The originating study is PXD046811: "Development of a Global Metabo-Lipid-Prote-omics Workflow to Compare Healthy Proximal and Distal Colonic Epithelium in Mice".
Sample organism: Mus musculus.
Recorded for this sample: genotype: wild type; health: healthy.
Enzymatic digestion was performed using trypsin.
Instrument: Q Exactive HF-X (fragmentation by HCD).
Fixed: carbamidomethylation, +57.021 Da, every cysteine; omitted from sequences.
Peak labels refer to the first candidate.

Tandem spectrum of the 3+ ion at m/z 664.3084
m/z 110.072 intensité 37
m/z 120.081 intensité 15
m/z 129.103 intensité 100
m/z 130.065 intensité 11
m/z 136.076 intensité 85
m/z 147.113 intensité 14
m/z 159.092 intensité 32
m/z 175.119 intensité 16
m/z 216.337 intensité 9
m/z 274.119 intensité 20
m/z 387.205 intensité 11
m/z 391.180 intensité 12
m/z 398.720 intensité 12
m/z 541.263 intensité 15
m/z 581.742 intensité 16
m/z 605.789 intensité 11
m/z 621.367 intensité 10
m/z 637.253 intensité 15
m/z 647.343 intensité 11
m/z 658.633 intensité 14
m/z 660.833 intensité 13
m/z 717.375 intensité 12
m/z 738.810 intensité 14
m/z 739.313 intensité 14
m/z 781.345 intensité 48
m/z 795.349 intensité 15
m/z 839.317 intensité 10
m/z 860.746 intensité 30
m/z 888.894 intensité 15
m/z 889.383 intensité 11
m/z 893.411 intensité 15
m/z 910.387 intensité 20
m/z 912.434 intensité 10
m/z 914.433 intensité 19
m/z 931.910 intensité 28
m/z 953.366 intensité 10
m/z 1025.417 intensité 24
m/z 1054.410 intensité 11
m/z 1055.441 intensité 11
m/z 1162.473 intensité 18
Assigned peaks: y_1 +R at 175.119; y_5 at 781.345; y_5++ at 391.180; y_6 +E at 910.387; y_7 +D at 1025.417; y_8 +H at 1162.473; y_8++ at 581.742; y_10++ +WQ at 738.810; y_11++ +L at 795.349; y_13++ +SW at 931.910; b_8++ at 541.263; b_9++ +E at 605.789; y_9-NH3++ at 637.253; p-NH3+++ at 658.633; internal SW at 274.119; internal SWL at 387.205; Imm-H at 110.072; Imm-Y at 136.076; Imm-W at 159.092; y_10++ isotope at 739.313
Top hit: KSWLWQHDEPCYWR (confidence 99%)
Chemical formula: C93H123N25O23S; Precursor mass error: +4.5 ppm; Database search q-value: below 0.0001; Protein: Small ribosomal subunit protein mS34 (Mrps34, Q9JIK9); Organism: Mus musculus; Precursor neutral mass: 1989.903 Da; Stretches of unproven order: S2-W3, W5-Q6, P10-W13